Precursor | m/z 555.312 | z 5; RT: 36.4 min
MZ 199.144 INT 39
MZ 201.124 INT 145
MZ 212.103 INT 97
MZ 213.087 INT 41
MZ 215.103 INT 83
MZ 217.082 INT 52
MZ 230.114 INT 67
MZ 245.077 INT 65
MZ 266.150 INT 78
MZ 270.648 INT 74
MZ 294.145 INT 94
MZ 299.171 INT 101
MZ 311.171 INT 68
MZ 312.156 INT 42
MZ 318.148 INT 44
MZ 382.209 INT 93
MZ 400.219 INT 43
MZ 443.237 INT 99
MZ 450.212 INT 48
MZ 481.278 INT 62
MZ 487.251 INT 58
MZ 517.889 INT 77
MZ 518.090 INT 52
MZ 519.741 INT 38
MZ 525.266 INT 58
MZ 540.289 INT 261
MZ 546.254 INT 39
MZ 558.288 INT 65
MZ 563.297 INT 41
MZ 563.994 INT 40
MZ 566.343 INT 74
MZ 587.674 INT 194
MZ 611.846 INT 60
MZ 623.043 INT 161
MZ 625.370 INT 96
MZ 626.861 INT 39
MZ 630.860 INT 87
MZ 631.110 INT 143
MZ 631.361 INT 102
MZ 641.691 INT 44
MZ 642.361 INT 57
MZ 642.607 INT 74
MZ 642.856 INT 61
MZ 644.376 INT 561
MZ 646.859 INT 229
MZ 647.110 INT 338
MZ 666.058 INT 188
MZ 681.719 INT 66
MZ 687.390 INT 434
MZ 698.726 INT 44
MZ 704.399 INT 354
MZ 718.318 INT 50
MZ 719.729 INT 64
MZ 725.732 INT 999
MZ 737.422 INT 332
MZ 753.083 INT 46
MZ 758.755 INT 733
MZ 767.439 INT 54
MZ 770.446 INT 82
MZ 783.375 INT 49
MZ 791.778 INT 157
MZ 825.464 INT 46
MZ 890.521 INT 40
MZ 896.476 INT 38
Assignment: AVQTVVDEGLARPTLIGRPHVIQM[Oxidation]R
How sure: 99%
Modified residues: oxidation on M24; Formula: C120H206N38O35S; Monoisotopic mass: 2771.5229 Da; Bond coverage: 15 of 24; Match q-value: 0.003; Protein match: Malic enzyme (NADP) (maeB, Q0KCX7); Location: 473-497; Protein's organism: Cupriavidus necator
Peak assignments: int VV at 199.144; int TV at 201.124; int QT-H2O at 212.103; int VD at 215.103; int DE-CO at 217.082; int QT at 230.114; int DE at 245.077; b3 at 299.171; b4-H2O at 382.209; b4 at 400.219; y3 at 450.212; b5-H2O at 481.278; y4 at 563.297; y14+++ at 563.994; y15+++ at 587.674; y10++ at 611.846; y16+++ at 625.370; y17+++ at 644.376; y18+++ at 687.390; b20+++ at 704.399; y19+++ at 725.732; b21+++ at 737.422; y20+++ at 758.755; y13++ at 767.439; y21+++ at 791.778; y22+++ at 825.464; y7 at 896.476

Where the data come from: The sample was sourced from Cupriavidus necator H16. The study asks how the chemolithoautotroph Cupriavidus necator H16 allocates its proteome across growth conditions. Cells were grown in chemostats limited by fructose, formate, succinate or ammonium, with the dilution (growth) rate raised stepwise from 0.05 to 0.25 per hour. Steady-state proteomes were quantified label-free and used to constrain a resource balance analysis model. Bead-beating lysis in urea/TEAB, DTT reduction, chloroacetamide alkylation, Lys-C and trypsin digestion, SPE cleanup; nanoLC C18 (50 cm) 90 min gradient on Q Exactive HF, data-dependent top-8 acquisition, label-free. Sample conditions: strain: H16 (DSM 428); genome: GCA_000009285.2; material: whole cells; setting: chemostat steady state; medium: minimal medium, ammonium limitation (fructose carbon source); dilution rate: 0.25 per hour. The enzyme used for digestion was trypsin. Mass spectrometer: Q Exactive HF. Fragmentation method: HCD.